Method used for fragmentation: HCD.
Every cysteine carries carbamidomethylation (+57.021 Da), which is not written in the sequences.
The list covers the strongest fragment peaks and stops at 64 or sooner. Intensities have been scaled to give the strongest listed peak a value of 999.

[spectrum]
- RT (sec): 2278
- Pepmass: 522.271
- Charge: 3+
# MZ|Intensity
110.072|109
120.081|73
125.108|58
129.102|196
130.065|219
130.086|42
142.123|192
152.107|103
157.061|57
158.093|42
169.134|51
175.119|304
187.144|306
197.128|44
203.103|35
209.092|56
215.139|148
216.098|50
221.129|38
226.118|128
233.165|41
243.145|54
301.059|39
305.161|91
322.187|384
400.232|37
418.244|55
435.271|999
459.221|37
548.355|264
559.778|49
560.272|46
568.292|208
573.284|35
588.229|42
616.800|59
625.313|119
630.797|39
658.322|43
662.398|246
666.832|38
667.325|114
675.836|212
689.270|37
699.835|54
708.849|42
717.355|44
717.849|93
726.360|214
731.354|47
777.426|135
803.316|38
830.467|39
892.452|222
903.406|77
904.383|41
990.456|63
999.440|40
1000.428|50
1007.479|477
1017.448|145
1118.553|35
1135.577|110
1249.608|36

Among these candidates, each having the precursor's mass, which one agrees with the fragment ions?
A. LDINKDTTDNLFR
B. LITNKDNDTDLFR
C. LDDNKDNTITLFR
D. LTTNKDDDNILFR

Final answer: D, LTTNKDDDNILFR. Matched b and y fragment ions: 4 for A, 4 for B, 4 for C and 17 for D.

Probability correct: 99%
Peak labels: y1+ = 175.12 | y2+ = 322.19 | y3+ = 435.27 | y4+ = 548.36 | y5+ = 662.40 | y6+ = 777.43 | y7+ = 892.45 | y8+ = 1007.48 | y9+ = 1135.58 | y9++ = 568.29 | y10+ = 1249.61 | y10++ = 625.31 | y11++ = 675.84 | y12++ = 726.36 | b2+ = 215.14 | b8+ = 903.41 | b9+ = 1017.45 | y1-NH3+ = 158.09 | y2-NH3+ = 305.16 | y3-NH3+ = 418.24 | y8-NH3+ = 990.46 | y9-NH3+ = 1118.55 | y9-NH3++ = 559.78 | y10-NH3++ = 616.80 | y11-H2O++ = 666.83 | y11-NH3++ = 667.33 | y12-H2O++ = 717.36 | y12-NH3++ = 717.85 | b2-H2O+ = 197.13 | b9-H2O+ = 999.44 | b9-NH3+ = 1000.43 | a2+ = 187.14 | int TT = 203.10 | int TN = 216.10 | int NK = 243.15 | int TNKD = 459.22 | immonium F = 120.08